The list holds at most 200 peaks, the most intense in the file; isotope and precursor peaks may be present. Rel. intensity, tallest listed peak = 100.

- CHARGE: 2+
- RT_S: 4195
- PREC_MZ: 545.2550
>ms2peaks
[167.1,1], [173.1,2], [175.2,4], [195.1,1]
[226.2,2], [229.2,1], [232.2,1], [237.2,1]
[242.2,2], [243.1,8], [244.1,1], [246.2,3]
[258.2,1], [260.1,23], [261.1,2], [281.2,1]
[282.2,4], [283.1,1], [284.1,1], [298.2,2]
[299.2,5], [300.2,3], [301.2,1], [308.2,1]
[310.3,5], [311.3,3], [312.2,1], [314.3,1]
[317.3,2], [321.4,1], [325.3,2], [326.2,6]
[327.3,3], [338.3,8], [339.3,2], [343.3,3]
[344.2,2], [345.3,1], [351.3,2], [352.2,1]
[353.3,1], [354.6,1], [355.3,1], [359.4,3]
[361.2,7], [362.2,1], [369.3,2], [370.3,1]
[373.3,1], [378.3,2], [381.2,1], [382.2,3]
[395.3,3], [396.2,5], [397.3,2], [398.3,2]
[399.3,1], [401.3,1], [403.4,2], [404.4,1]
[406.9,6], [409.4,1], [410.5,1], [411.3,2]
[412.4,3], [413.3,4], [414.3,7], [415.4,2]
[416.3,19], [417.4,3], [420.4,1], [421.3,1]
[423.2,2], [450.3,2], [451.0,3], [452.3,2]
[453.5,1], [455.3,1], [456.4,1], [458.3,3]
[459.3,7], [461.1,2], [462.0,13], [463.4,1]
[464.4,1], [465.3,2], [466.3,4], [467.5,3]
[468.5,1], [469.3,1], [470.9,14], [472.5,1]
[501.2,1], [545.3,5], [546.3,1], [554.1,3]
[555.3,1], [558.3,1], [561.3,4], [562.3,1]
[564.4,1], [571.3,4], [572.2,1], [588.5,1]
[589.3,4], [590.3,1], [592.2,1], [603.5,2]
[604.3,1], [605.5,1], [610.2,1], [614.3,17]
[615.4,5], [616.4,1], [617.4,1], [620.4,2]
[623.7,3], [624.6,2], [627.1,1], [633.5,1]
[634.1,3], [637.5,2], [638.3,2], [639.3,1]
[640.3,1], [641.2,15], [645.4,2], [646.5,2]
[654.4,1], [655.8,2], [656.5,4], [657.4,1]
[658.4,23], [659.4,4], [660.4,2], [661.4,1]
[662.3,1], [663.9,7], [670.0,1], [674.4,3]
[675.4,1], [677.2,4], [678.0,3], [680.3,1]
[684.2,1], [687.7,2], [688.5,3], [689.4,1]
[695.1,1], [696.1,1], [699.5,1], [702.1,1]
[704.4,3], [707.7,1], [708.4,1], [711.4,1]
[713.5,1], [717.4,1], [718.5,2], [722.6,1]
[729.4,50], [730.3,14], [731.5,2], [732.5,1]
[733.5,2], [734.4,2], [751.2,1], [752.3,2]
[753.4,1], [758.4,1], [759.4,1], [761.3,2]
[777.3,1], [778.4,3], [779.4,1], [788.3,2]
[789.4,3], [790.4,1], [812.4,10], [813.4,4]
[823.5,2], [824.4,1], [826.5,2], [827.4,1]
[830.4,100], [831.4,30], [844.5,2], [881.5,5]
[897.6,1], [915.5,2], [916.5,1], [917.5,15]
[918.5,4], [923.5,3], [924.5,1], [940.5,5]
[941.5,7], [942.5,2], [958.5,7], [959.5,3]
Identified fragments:
  175.2 y1
  242.2 b2-18
  243.1 b2-17
  260.1 b2
  338.3 y2
  361.2 b3
  362.2 b3 isotope
  458.3 b4-18
  470.9 y7-18^2+
  561.3 a5
  571.3 b5-18
  572.2 b5-18 isotope
  589.3 b5
  590.3 b5 isotope
  614.3 y4
  615.4 y4 isotope
  729.4 y5
  730.3 y5 isotope
  812.4 y6-18
  830.4 y6
  831.4 y6 isotope
  940.5 y7-18
  941.5 y7-17
  942.5 y7-17 isotope
  958.5 y7
  959.5 y7 isotope
Peptide call: MQTDIYYR
Match confidence: near certain, 99%
Not ruled out: none found
Modified residues: none
Bond coverage: 7 of 7

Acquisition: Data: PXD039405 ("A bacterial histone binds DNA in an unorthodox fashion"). Experimental condition: organism: Bdellovibrio bacteriovorus; material: cells; extract: sucrose gradient top fraction (soluble cytosolic proteins); method: LTQ Orbitrap Velos, CID, 120 min stepped gradient. Digestion protease: trypsin. Fragmentation was carried out by CID. Low-resolution MS/MS; allow 0.5 m/z on fragment masses.